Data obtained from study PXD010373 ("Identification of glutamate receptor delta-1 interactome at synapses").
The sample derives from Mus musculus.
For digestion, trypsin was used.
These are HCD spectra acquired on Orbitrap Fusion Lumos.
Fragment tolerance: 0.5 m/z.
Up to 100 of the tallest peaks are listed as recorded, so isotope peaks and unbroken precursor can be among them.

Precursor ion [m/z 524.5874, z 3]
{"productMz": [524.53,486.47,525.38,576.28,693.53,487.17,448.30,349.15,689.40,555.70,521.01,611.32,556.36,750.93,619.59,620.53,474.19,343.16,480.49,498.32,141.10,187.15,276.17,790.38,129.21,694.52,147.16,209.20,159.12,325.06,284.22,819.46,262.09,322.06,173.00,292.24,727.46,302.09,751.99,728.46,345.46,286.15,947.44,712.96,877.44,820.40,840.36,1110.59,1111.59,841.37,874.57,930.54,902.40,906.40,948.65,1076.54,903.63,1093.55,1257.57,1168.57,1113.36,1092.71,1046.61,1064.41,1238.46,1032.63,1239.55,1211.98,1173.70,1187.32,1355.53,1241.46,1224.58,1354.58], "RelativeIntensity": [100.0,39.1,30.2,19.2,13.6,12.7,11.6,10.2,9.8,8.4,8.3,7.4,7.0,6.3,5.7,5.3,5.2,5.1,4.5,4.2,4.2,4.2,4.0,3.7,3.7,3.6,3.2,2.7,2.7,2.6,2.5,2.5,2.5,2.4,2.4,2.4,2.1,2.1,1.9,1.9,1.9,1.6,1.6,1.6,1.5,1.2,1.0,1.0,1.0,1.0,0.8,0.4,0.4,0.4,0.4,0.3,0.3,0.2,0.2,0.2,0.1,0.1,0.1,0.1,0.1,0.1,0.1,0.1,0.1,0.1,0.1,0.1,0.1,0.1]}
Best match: ADFQYQESQTRAK
Estimated probability: 0.99
Other contenders: none close
Modified residues: none | Precursor error: +1.8 ppm | Intensity explained: 16% | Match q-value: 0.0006 | From protein: Protein FAM76A (Fam76a, Q922G2) | Position in protein: 251-263 | Organism: Mus musculus | Neutral mass: 1570.740 Da
Annotation: y1-18 at 129.21; y1 at 147.16; a2 at 159.12; b2 at 187.15; y5(2+) at 302.09; y8(2+) at 474.19; y9(2+) at 555.70; y10(2+) at 619.59; y11(2+) at 693.53; y12(2+) at 750.93; y7 at 819.46; y7+i at 820.40; y8 at 947.44; y9 at 1110.59; b11 at 1354.58